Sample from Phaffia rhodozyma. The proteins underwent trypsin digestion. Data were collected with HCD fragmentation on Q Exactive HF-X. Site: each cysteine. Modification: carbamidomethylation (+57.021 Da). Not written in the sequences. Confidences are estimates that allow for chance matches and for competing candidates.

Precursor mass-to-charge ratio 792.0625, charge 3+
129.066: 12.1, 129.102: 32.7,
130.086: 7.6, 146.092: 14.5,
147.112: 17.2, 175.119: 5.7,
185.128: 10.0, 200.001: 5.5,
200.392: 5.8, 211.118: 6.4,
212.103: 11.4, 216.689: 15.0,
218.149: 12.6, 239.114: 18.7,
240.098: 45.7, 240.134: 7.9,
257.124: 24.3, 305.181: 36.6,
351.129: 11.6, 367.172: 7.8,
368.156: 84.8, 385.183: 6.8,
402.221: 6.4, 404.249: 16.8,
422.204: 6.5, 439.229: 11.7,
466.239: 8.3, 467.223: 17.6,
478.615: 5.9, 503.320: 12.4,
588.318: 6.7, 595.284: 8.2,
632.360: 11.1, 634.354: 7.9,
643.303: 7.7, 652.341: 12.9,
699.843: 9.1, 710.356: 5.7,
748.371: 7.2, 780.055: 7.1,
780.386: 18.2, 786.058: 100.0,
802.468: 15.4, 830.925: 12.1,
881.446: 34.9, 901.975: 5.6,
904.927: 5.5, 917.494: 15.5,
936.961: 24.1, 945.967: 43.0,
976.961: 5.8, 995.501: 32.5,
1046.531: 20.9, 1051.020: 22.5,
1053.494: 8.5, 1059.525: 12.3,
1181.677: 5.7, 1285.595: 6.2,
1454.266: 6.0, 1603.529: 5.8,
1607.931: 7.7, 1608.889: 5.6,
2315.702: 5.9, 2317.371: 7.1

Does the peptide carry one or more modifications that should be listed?
Yes. Reportable: a diglycine remnant of ubiquitin on K7.

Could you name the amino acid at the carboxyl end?
Lysine (K)

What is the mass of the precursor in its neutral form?
Subtract 1.00728 from the m/z and multiply the result by 3: 2373.166 Da.

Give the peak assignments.
- y1-H2O, 129.10
- y1-NH3, 130.09
- y1, 147.11
- y2, 218.15
- b2-H2O, 239.11
- b2-NH3, 240.10
- b2, 257.12
- y3, 305.18
- b3-H2O, 367.17
- b3-NH3, 368.16
- b3, 385.18
- y4, 404.25
- b4-H2O, 466.24
- b4-NH3, 467.22
- y5, 503.32
- b5-H2O, 595.28
- y6, 632.36
- y12++, 652.34
- precursor-H2O+++, 786.06
- y8, 802.47
- y14++, 830.93
- y15++, 881.45
- y9, 917.49
- y16-H2O++, 936.96
- y16++, 945.97
- b16-H2O++, 976.96
- y17++, 995.50
- y10, 1046.53
- y18-NH3++, 1051.02
- b8-H2O, 1053.49
- y18++, 1059.53

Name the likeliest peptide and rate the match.
QQQVETK[+114.0429]DEKEDGIEVVSAK (98%)

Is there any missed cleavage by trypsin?
Yes; the enzyme missed 1, after K10.

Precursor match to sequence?
The error is -0.1 ppm relative to the theoretical m/z of 792.0626.

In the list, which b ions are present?
b2 and b3.

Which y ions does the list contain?
y1, y2, y3, y4, y5, y6, y8, y9, y10, y12, y14, y15, y16, y17 and y18.